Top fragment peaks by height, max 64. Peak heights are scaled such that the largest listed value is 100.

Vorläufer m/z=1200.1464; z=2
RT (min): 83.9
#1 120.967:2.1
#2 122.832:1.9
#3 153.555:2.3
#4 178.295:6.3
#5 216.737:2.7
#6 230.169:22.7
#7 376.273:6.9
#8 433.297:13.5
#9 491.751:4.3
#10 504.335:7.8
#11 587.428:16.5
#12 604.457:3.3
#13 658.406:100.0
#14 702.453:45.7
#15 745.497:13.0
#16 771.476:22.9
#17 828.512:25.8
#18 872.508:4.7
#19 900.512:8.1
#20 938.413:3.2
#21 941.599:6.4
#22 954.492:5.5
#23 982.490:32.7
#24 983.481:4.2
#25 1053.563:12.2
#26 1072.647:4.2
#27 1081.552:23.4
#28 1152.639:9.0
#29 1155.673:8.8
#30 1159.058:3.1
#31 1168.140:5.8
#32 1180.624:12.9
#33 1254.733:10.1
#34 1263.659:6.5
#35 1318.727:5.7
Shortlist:
* (tmt)-K(tmt)DC(triox)EVVM(ox)MIGLPGAGK(tmt), probability 0.75
* (tmt)-K(tmt)DC(triox)EVVMM(ox)IGLPGAGK(tmt), probability 0.10
The fragments leave the site open.
Precursor neutral mass: 2398.278 Da
Ion assignments for the first candidate:
tag ion	230.17
y1+	376.27
y2+	433.30
y3+	504.34
b1+	587.43
y5+	658.41
b2+	702.45
y7+	828.51
y8+	941.60
a4+	954.49
b4+	982.49
a5+	1053.56
y9+	1072.65
b5+	1081.55
a6+	1152.64
y10-CH4SO+	1155.67
b6+	1180.62
b7-CH4SO+	1263.66
y11+	1318.73

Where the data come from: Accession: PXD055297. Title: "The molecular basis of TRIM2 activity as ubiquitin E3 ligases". The study covers Homo sapiens and Mus musculus. Recorded for this sample: method: TMT isobaric labelling, high pH reversed-phase fractionation, nanoLC-MS/MS DDA; fraction: fraction 3. Enzyme used for proteolysis: trypsin. Fragmentation was carried out by HCD.